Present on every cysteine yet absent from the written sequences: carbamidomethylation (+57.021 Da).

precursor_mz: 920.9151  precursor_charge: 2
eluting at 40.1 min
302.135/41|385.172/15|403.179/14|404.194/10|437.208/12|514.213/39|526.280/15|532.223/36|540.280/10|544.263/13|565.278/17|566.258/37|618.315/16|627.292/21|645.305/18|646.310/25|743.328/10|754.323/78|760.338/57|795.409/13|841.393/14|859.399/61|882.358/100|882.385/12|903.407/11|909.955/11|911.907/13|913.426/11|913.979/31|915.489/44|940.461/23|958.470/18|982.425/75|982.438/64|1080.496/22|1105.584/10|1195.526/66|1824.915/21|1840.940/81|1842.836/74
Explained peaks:
- 437.208: y3 +FDR
- 566.258: y4 +Q(deam)
- 754.323: y6 +GM
- 982.425: y8 +VE
- 302.135: b3 +TAE
- 403.179: b4 +T
- 532.223: b5 +E
- 645.305: b6 +L
- 760.338: b7 +D
- 859.399: b8 +V
- 958.470: b9 +V
- 646.310: y11-H2O++
- 385.172: b4-H2O
- 514.213: b5-H2O
- 627.292: b6-H2O
- 841.393: b8-H2O
- 940.461: b9-H2O
- 911.907: p-H2O++
Sequences that fit: {"TAETELDVVEGMQ(deam)FDR": 0.80, "TAETELDVVEGMQFDR(cit)": 0.10}
Protein match: Chaperonin GroEL (groEL, B8H163)

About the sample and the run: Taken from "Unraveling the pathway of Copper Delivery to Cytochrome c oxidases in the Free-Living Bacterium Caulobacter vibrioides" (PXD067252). The biological source of the sample is Caulobacter vibrioides NA1000. The protein sample was treated with trypsin for digestion. Source instrument: timsTOF Pro.